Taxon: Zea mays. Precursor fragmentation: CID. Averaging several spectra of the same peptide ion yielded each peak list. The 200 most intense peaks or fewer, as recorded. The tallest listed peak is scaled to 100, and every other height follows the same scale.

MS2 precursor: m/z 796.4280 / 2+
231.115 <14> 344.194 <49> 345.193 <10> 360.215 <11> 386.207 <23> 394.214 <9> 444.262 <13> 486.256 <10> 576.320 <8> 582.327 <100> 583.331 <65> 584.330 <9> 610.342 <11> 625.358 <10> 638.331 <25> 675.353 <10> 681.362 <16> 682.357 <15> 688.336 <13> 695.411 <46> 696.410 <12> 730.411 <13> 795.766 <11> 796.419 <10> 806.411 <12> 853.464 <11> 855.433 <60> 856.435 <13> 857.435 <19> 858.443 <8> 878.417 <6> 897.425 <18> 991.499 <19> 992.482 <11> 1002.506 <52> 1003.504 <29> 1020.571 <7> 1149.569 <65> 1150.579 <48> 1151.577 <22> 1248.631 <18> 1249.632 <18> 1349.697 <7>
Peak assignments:
- b2, 231.12
- b3, 344.19
- b3 isotope, 345.19
- y4, 386.21
- y6, 582.33
- y6 isotope, 583.33
- y6 2nd isotope, 584.33
- y12++, 681.36
- y7, 695.41
- y7 isotope, 696.41
- prec++, 796.42
- y8, 855.43
- y8 isotope, 856.44
- b7, 897.43
- b8-H2O, 992.48
- y9, 1002.51
- y9 isotope, 1003.50
- y10, 1149.57
- y10 isotope, 1150.58
- y10 2nd isotope, 1151.58
- y11, 1248.63
- y11 isotope, 1249.63
Call: VMLVFFC(cam)IPVGPGR
Reliability: 99%
Chemical formula: C75H118N18O16S2; Calculated mass: 1590.8415 Da; Share of listed intensity explained: 74%; Bond coverage: 8 of 13